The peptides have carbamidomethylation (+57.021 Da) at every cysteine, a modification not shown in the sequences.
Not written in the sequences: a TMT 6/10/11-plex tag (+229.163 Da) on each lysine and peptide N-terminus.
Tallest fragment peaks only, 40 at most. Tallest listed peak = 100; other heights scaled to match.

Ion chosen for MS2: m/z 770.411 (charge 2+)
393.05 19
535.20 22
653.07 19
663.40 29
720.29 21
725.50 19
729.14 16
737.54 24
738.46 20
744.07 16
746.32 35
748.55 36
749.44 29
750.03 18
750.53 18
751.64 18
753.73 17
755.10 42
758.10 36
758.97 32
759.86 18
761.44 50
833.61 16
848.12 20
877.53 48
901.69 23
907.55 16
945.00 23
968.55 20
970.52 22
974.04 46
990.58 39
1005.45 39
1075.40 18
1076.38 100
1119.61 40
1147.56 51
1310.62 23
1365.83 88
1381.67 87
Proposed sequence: YAAGATLIEMDR (secure, 99%)
Chemical formula: C64[13C]4H111N16[15N]O21S
Monoisotopic mass: 1538.7966 Da
Share of listed intensity explained: 44%
Observed mass: 1538.807 Da
Order not shown by the fragments: G4-I8, M10-D11
Peak assignments: 393.05 b1, 535.20 b3, 663.40 b5 or y5, 746.32 b6-H2O, 761.44 precursor-H2O++, 877.53 y7 or b7, 990.58 b8, 1005.45 y9, 1076.38 y10, 1119.61 b9, 1147.56 y11, 1365.83 b11

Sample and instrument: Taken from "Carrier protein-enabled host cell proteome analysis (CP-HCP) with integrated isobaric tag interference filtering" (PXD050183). The biological material was derived from Escherichia coli. The protease used was trypsin. Which instrument and fragmentation? Orbitrap Fusion and CID. Low-resolution MS/MS; allow 0.5 m/z on fragment masses.